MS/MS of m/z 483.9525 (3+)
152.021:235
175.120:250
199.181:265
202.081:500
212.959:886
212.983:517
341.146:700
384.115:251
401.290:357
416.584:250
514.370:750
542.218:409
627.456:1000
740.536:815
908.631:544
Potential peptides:
  SNPDQPAIILLLR (0.99)
Chemical formula: C65H112N18O19
Matched intensity: 69%
Bond coverage: 7 of 12
Species: Bos taurus
Residues the ladder does not order: S1-N2, P3-Q5, P6-A7
Peak assignments: 175.120 [y1]; 401.290 [y3]; 514.370 [y4]; 627.456 [y5]; 740.536 [y6]; 908.631 [y8]; 202.081 [b2]; 542.218 [b5]; 341.146 [internal PDQ]

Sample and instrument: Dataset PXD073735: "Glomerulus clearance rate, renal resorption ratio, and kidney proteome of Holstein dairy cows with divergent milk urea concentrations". Species sampled: Bos taurus. Sample conditions: strain: German Holstein; material: kidney cortex and medulla; medium: total mixed ration, 15% crude protein. Proteins were digested with trypsin. MS used: Q Exactive HF.